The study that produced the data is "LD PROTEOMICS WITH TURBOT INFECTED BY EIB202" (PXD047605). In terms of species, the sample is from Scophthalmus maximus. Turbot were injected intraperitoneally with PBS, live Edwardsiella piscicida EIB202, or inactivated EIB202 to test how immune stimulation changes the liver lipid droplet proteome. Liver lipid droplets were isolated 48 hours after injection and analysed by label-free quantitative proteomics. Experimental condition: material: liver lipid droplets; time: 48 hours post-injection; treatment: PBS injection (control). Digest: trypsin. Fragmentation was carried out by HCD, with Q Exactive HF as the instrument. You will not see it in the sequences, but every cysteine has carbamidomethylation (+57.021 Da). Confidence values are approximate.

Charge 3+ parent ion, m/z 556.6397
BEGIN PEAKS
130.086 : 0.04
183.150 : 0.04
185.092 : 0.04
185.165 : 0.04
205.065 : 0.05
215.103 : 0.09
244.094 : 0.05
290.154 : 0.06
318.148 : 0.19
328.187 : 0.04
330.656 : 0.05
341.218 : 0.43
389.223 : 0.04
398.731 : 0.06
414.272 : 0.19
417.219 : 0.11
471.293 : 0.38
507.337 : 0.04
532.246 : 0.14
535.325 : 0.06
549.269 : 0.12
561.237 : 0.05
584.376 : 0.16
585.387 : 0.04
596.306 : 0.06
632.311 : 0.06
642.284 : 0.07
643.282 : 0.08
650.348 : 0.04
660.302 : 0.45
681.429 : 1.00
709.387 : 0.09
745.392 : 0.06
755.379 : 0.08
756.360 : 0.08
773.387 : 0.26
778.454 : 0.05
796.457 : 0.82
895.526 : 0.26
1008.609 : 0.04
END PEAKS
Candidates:
1) M[Oxidation]GLVDQLVDPLGPGLK (confidence 99%)
Modifications: oxidation on M1 | Molecular formula: C74H126N18O23S | Theoretical neutral mass: 1666.8964 Da | Matched intensity: 90% | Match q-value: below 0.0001 | Neutral mass: 1666.897 Da | Residues whose order the peaks leave open: M1-G2, P13-K16
Peak labels: y(4) = 414.272 | y(5) = 471.293 | y(6) = 584.376 | y(7) = 681.429 | y(7) 2+ = 341.218 | y(8) = 796.457 | y(8) 2+ = 398.731 | y(9) = 895.526 | y(10) = 1008.609 | b(2) = 205.065 | b(3) = 318.148 | b(4) = 417.219 | b(5) = 532.246 | b(6) = 660.302 | b(7) = 773.387 | y(1)-NH3 = 130.086 | b(6)-CH4SO = 596.306 | b(6)-NH3 = 643.282 | b(7)-CH4SO = 709.387 | b(7)-H2O = 755.379 | b(7)-NH3 = 756.360 | a(3) = 290.154 | a(4) = 389.223 | a(6) = 632.311 | a(7) = 745.392 | int. VD = 215.103 | int. DQ = 244.094 | int. LVD = 328.187 | int. PLGPGL = 535.325